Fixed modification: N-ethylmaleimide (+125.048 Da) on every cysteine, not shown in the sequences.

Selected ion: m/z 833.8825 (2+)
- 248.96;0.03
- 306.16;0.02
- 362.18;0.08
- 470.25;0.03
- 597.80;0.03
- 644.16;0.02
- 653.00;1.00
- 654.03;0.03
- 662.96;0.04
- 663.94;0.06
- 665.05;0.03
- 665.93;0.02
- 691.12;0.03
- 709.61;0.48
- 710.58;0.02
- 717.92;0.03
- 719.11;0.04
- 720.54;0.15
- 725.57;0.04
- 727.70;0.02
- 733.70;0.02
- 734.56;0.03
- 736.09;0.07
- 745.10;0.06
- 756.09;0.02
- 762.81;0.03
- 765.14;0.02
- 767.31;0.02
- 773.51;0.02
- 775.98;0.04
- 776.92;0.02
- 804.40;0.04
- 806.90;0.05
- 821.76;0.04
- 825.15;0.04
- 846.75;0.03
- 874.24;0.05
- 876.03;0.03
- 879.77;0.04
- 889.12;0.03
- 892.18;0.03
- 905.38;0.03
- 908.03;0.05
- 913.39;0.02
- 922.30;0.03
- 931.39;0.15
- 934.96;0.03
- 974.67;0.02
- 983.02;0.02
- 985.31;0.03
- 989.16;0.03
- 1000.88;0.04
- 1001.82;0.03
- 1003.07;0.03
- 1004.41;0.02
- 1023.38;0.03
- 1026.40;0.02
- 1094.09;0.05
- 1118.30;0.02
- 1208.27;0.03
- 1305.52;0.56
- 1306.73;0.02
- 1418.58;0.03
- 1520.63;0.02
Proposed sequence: TFLPNYGEFYEMR
Probability: 99%
Modified residues: none
Molecular formula: C78H107N17O22S
Error: +0.4 ppm
Explained intensity: 63%
Bond coverage: 6 of 12
Precursor neutral mass: 1665.750 Da
Labelled peaks:
- 248.96;0.03 = b2+
- 306.16;0.02 = y2+
- 362.18;0.08 = b3+
- 470.25;0.03 = ?
- 597.80;0.03 = ?
- 644.16;0.02 = ?
- 653.00;1.00 = y10++
- 654.03;0.03 = ?
- 662.96;0.04 = ?
- 663.94;0.06 = ?
- 665.05;0.03 = ?
- 665.93;0.02 = ?
- 691.12;0.03 = ?
- 709.61;0.48 = y11++
- 710.58;0.02 = ?
- 717.92;0.03 = ?
- 719.11;0.04 = b6-NH3+
- 720.54;0.15 = ?
- 725.57;0.04 = ?
- 727.70;0.02 = ?
- 733.70;0.02 = ?
- 734.56;0.03 = ?
- 736.09;0.07 = b6+
- 745.10;0.06 = y5+
- 756.09;0.02 = ?
- 762.81;0.03 = ?
- 765.14;0.02 = ?
- 767.31;0.02 = ?
- 773.51;0.02 = ?
- 775.98;0.04 = ?
- 776.92;0.02 = ?
- 804.40;0.04 = ?
- 806.90;0.05 = ?
- 821.76;0.04 = ?
- 825.15;0.04 = ?
- 846.75;0.03 = ?
- 874.24;0.05 = y6+
- 876.03;0.03 = ?
- 879.77;0.04 = ?
- 889.12;0.03 = ?
- 892.18;0.03 = ?
- 905.38;0.03 = b8-NH3+
- 908.03;0.05 = ?
- 913.39;0.02 = y7-H2O+
- 922.30;0.03 = b8+
- 931.39;0.15 = y7+
- 934.96;0.03 = ?
- 974.67;0.02 = ?
- 983.02;0.02 = ?
- 985.31;0.03 = ?
- 989.16;0.03 = ?
- 1000.88;0.04 = ?
- 1001.82;0.03 = ?
- 1003.07;0.03 = ?
- 1004.41;0.02 = ?
- 1023.38;0.03 = ?
- 1026.40;0.02 = ?
- 1094.09;0.05 = ?
- 1118.30;0.02 = ?
- 1208.27;0.03 = ?
- 1305.52;0.56 = y10+
- 1306.73;0.02 = ?
- 1418.58;0.03 = y11+
- 1520.63;0.02 = ?

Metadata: The protease here was trypsin. Spectra from Orbitrap Fusion Lumos, fragmentation method CID. Fragments were measured at unit resolution, so match them within 0.5 m/z.